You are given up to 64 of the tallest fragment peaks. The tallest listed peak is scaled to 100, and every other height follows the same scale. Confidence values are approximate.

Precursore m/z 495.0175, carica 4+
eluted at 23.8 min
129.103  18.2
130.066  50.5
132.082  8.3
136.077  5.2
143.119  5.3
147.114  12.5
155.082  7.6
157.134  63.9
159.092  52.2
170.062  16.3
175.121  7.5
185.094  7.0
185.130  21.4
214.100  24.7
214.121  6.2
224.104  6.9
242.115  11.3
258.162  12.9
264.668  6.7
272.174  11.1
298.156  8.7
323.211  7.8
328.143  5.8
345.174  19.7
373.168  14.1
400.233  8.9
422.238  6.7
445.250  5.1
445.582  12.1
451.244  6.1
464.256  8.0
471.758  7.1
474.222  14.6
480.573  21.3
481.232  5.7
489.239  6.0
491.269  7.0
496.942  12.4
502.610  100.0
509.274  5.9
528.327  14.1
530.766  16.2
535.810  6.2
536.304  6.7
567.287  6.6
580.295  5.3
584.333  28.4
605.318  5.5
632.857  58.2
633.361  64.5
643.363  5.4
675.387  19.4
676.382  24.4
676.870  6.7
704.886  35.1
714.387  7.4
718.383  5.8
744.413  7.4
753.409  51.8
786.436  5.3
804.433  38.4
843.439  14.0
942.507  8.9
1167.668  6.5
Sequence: WWVPGSPPKVEADKQPR [99%]
Modifications: none
Formula: C92H137N25O24
Calculated monoisotopic mass: 1976.0268 Da
Precursor error: +7.1 ppm
Intensity explained: 56%
Cleavages seen: 15 of 16
Source protein: Tellurium resistance protein TerC (C3Y92_15890, A0A4P6HN33)
Residues: 318-334
Marked peaks:
internal-PG	155.082
W immonium	159.092
y1	175.121
internal-SP	185.094
internal-PGS-H2O	224.104
internal-PGS	242.115
y4^2	264.668
y2	272.174
internal-PPK	323.211
a2	345.174
b2	373.168
y3	400.233
y11^3	422.238
y8^2	471.758
y14^3	502.610
b9-H2O^2	509.274
y4	528.327
y9^2	535.810
y10^2	584.333
y11^2	632.857
y11^2 iso1	633.361
y5	643.363
y12^2	676.382
y13^2	704.886
y6	714.387
y14-H2O^2	744.413
y14^2	753.409
y7	843.439
y8	942.507
y10	1167.668

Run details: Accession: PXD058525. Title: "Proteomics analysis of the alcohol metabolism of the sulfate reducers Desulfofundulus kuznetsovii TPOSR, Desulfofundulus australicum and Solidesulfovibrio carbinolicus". Sample details: material: cells; genotype: wild type; treatment: electron donor: ethanol; dose: 20 mM; medium: sulfate basal medium with cobalt and vitamin B12; time: mid-exponential phase. Proteins were subjected to digestion with trypsin. Acquired on Orbitrap Exploris 480 with HCD.